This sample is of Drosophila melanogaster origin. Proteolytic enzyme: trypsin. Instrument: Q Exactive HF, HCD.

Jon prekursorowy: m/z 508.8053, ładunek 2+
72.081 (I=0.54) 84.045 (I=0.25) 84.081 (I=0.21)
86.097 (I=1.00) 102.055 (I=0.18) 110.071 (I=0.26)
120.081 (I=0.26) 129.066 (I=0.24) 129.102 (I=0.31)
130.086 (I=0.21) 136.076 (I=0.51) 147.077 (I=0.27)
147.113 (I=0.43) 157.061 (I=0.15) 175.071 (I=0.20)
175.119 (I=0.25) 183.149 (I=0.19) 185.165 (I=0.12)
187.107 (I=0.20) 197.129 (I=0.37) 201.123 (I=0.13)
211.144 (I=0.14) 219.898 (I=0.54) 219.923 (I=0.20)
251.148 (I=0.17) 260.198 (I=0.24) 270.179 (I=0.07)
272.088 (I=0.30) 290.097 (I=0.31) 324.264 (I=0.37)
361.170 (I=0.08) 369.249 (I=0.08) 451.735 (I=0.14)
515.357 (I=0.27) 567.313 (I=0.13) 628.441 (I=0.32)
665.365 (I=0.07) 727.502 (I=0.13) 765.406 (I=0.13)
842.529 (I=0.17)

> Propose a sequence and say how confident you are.
SSDVLGVVLK - very high

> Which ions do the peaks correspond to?
147.113 y1, 260.198 y2, 515.357 y5, 628.441 y6, 727.502 y7, 842.529 y8, 175.071 b2, 290.097 b3, 129.102 y1-H2O, 130.086 y1-NH3, 157.061 b2-H2O, 272.088 b3-H2O, 147.077 a2, 270.179 int(VLG), 369.249 int(VLGV), 72.081 immonium V, 84.081 immonium K-NH3, 86.097 immonium L/I

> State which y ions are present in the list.
y1, y2, y5, y6, y7 and y8.